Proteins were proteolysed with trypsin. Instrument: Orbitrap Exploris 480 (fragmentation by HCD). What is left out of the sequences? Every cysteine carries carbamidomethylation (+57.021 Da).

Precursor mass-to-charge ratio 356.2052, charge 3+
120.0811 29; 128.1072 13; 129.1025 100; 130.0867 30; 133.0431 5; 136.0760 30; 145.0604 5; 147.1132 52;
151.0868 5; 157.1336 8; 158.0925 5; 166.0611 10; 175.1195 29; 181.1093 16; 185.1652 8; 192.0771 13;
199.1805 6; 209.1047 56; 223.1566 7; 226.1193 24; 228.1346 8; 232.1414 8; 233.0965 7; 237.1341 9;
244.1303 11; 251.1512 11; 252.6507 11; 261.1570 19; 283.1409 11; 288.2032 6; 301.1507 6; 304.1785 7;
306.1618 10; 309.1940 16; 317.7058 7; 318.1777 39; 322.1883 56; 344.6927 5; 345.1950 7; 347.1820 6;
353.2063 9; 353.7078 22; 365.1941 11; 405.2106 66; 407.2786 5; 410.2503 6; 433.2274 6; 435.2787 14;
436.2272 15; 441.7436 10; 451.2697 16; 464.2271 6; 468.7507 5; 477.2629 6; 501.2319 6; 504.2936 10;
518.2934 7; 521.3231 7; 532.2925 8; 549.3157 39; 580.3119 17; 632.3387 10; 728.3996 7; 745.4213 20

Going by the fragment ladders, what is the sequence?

The precursor is at m/z 356.2052, its charge is 3+, and its neutral mass is 1065.594 Da.

From a start of water plus a proton (19.018), the y ions read from the C-terminal end:
y1 147.1132: +128.0954 = K
y2 261.1570: +114.0438 = N
y3 318.1777: +57.0207 = G
y4 405.2106: +87.0329 = S
y5 518.2934: +113.0828 = L/I
y6 632.3387: +114.0453 = N
y7 745.4213: +113.0826 = L/I
Remaining mass between the last y ion and MH+: 321.18 = a gap (residues unknown)

b series, N-terminal residue first, counted from a proton (1.007):
b 322.1883: +321.1810 = a gap (residues unknown)
b 549.3157: +227.1274 = possibly A + R, or L/I + N, or Q + V

Partial sequence: [gap 321.1810]LNLSGNK. Mass does not tell L from I, so L stands for either.

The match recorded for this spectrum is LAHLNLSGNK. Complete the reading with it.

The gap of 321.1810 is LAH, calculated 321.180.
Peptide mass: 1065.593 Da (calculated).

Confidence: very high
Labelled peaks:
mz,ion
129.1025,y1-18
130.0867,y1-17
145.0604,internal-SG
147.1132,y1
157.1336,a2
181.1093,internal-AH-28
209.1047,internal-AH
223.1566,internal-HL-28
228.1346,internal-LN
244.1303,y2-17
251.1512,internal-HL
261.1570,y2
301.1507,y3-17
304.1785,b3-18
318.1777,y3
322.1883,b3
365.1941,internal-HLN
405.2106,y4
433.2274,y8-17^2
441.7436,y8^2
468.7507,y9-17^2
477.2629,y9^2
518.2934,y5
521.3231,a5
532.2925,b5-17
549.3157,b5
632.3387,y6
728.3996,y7-17
745.4213,y7